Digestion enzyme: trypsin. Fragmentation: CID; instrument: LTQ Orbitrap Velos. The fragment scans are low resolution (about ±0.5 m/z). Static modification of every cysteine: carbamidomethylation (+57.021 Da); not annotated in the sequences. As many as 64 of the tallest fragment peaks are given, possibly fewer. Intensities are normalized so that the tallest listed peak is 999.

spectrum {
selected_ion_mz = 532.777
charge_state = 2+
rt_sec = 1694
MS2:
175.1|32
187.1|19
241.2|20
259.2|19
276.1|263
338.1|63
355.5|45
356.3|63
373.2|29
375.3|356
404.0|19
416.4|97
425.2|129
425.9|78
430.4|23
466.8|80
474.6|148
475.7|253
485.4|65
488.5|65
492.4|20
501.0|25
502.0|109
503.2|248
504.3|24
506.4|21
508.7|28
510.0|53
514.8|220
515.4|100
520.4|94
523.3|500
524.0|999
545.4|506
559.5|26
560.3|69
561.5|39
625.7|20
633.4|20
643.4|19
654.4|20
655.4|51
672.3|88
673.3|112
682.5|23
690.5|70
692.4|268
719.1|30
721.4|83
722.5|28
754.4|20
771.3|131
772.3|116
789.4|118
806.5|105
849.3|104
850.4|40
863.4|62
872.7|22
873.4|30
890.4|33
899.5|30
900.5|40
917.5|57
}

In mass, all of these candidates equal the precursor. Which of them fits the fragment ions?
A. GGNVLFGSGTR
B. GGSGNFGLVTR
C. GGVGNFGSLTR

B fits best. Match counts for b and y ions: 6 for A, 17 for B and 7 for C.

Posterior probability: 99%
Ion assignments: [(175.1, "y1"), (241.2, "b4-H2O"), (276.1, "y2"), (356.3, "b5-NH3"), (373.2, "b5"), (375.3, "y3"), (466.8, "y9-H2O++"), (475.7, "y9++"), (488.5, "y4"), (503.2, "b6-NH3"), (520.4, "b6"), (524.0, "precursor-H2O++"), (545.4, "y5"), (560.3, "b7-NH3"), (672.3, "b8-H2O"), (673.3, "b8-NH3"), (690.5, "b8"), (692.4, "y6"), (771.3, "b9-H2O"), (789.4, "b9"), (806.5, "y7"), (863.4, "y8"), (873.4, "b10-NH3"), (890.4, "b10")]